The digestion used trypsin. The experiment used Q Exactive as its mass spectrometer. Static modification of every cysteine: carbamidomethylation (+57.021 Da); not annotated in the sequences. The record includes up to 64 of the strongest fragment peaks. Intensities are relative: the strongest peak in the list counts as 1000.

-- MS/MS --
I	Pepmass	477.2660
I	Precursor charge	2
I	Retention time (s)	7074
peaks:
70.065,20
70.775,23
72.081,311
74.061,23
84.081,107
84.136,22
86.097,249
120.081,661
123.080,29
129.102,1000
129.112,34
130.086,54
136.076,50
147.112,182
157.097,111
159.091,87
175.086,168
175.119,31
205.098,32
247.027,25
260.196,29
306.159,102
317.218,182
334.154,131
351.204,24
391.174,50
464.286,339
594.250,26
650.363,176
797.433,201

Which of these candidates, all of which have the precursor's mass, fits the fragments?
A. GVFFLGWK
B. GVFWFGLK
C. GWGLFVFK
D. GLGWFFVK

Best fit: B
Ion matches (b and y): 4 for A, 7 for B, 1 for C and 1 for D.

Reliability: 0.99
Peak annotations:
72.081  immonium V
84.081  immonium K-NH3
86.097  immonium L/I
120.081  immonium F
129.102  a2
130.086  y1-NH3
147.112  y1
157.097  b2
159.091  immonium W
205.098  internal-FG
260.196  y2
306.159  internal-FW-CO
317.218  y3
334.154  internal-FW
391.174  internal-WFG
464.286  y4
650.363  y5
797.433  y6